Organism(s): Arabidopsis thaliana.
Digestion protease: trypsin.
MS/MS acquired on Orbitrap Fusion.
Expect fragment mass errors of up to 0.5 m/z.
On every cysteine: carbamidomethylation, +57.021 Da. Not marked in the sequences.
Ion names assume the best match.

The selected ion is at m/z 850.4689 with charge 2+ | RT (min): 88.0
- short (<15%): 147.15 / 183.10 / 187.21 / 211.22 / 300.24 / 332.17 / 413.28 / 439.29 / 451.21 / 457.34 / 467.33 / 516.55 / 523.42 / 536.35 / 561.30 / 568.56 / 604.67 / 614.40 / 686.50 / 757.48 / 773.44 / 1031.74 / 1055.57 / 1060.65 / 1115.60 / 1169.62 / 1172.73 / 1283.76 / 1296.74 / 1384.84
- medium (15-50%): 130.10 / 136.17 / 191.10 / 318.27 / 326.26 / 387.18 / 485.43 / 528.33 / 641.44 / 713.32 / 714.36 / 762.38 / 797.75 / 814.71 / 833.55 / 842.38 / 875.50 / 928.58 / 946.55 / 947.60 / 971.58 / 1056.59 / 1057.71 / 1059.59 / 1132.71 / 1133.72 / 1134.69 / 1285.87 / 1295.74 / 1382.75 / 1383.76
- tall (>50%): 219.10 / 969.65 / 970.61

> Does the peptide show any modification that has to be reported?
Negative.

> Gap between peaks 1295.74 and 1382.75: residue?
Between the peaks lies a gap of 87.01, matching serine (S), for which the residue mass is 87.03.

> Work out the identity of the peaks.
{"147.15": "y1 +K", "561.30": "y5", "773.44": "y7 +VI", "969.65": "y9 +PV", "485.43": "y9^2+", "1132.71": "y10 +Y", "1295.74": "y11 +Y", "1382.75": "y12 +S", "219.10": "b2 +AF", "318.27": "b3 +V", "130.10": "y1-NH3", "457.34": "y4-NH3", "300.24": "b3-H2O", "387.18": "b4-H2O", "713.32": "b6-H2O", "191.10": "a2", "136.17": "imm Y", "970.61": "y9 isotope", "1133.72": "y10 isotope", "1296.74": "y11 isotope", "1383.76": "y12 isotope"}

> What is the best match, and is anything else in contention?
1) AFVSYYPVVISEVVK [0.99]

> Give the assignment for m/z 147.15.
It is y1 at m/z 147.15: the last residue (K), charge 1+.

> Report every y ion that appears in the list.
y1, y5, y7, y9, y10, y11 and y12.